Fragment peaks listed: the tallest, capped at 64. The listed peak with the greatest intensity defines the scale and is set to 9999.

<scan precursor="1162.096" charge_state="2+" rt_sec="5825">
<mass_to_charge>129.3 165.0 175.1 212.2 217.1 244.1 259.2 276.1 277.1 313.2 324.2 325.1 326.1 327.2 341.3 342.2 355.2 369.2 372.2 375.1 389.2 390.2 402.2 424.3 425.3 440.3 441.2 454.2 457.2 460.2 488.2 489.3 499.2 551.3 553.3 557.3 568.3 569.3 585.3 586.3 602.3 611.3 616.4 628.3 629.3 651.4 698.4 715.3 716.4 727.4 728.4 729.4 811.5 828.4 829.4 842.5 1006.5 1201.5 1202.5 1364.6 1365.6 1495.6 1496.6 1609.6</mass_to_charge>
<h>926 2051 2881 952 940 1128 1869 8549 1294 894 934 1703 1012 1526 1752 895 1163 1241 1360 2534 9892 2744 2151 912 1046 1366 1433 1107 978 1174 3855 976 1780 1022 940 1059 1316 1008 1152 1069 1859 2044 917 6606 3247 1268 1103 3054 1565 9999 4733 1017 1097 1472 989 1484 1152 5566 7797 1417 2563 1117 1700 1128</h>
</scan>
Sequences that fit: {"M[Oxidation]QLVNLLMYPVYDVPEQVR": "99%"}
Formula: C105H167N25O30S2
Theoretical neutral mass: 2322.1752 Da
Bond coverage: 13 of 18
Protein: Uncharacterized protein (SPN3US_0031, G5DEC4)
Position in protein: 1-19
Species: Salmonella phage
Precursor neutral mass: 2322.177 Da
Peak annotations:
175.1: y1+
259.2: b2-NH3+
276.1: b2+
372.2: b3-NH3+
389.2: b3+
390.2: b3+ iso1
402.2: y3+
460.2: a4+
488.2: b4+
489.3: b4+ iso1
585.3: b5-NH3+
602.3: b5+
611.3: y5-NH3+
628.3: y5+
629.3: y5+ iso1
698.4: b6-NH3+
715.3: b6+
716.4: b6+ iso1
727.4: y6+
728.4: y6+ iso1
811.5: b7-NH3+
828.4: b7+
829.4: b7+ iso1
842.5: y7+
1201.5: y10+
1364.6: y11+
1495.6: y12+

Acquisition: The sample analysed here came from Salmonella phage SPN3US. Conditions of this sample: material: cells; medium: M9CA medium with glucose. Proteins were cut into peptides with trypsin. Spectrometer: Orbitrap Fusion Lumos. Expect fragment mass errors of up to 0.5 m/z.